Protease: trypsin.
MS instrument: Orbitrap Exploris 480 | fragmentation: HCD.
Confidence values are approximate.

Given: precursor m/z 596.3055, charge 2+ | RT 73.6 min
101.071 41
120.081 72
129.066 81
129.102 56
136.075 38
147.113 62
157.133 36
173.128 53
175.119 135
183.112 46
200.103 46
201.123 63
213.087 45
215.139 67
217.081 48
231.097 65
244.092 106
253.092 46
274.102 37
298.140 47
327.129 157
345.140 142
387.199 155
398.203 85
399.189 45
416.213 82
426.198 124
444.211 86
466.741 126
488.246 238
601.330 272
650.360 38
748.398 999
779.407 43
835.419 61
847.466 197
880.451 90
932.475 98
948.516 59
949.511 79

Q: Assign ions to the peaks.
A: a2+ at 101.071, imm(F) at 120.081, b2+ at 129.066, int(TV-CO) at 173.128, y1+ at 175.119, int(TV-H2O) at 183.112, int(TV) at 201.123, int(PD) at 213.087, int(LT) at 215.139, int(DT) at 217.081, b3+ at 244.092, int(GDT) at 274.102, b4-H2O+ at 327.129, b4+ at 345.140, y3+ at 387.199, a5+ at 416.213, b5-H2O+ at 426.198, b5+ at 444.211, y4+ at 488.246, y5+ at 601.330, y6+ at 748.398, y7+ at 847.466, y8+ at 948.516

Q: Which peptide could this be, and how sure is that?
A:
  AGDTVFLTPDR 0.99

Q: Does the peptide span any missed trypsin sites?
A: No missed sites.

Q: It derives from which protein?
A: ATP-binding component of mannitol ABC transport protein (RL4215, Q1MBH9, Rhizobium johnstonii), residues 309 to 319; it is shared, with other genes numbering 10.